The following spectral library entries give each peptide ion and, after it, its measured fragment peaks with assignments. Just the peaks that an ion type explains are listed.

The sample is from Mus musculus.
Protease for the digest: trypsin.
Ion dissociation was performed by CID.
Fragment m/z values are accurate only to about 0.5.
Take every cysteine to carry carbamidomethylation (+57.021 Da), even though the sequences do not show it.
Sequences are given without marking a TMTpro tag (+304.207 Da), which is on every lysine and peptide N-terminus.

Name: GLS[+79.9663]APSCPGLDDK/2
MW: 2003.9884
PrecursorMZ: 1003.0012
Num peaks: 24
451.39 80 y1
475.28 18 b2
544.38 36 b3-H3PO4
566.33 59 y2
615.33 86 b4-H3PO4
681.31 21 y3
799.32 16 b6-H3PO4
931.49 28 y6-NH3
932.60 18 y6-NH3 isotope
959.53 34 b7-H3PO4
1039.30 15 b7-H2O
1108.38 22 y7
1113.49 14 b9-H3PO4
1226.74 12 b10-H3PO4
1274.75 14 y9-H2O
1292.67 100 y9
1293.84 28 y9 isotope
1341.62 38 b11-H3PO4
1363.72 27 y10
1432.65 21 y11-H3PO4
1439.64 15 b11
1456.69 49 b12-H3PO4
1457.79 20 b12-H3PO4 isotope
1554.70 20 b12
Confidence in the match: 98%

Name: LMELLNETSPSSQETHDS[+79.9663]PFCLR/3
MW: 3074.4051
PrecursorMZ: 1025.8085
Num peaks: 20
678.33 20 b3
692.33 71 y5
693.23 19 y5 isotope
761.22 25 y6-H3PO4
779.01 31 y12²⁺
791.52 24 b4
859.39 19 y6
870.98 25 y14²⁺
876.33 24 y7-H3PO4
904.49 37 b5
914.51 26 y15²⁺
964.87 26 y16²⁺
1000.55 33 b6-H2O
1013.46 100 y8-H3PO4
1014.31 33 y8-H3PO4 isotope
1051.96 19 b16²⁺
1108.97 52 b17²⁺
1114.39 28 y9-H3PO4
1143.80 100 b18-H3PO4²⁺
1248.45 21 b8
Confidence in the match: 98%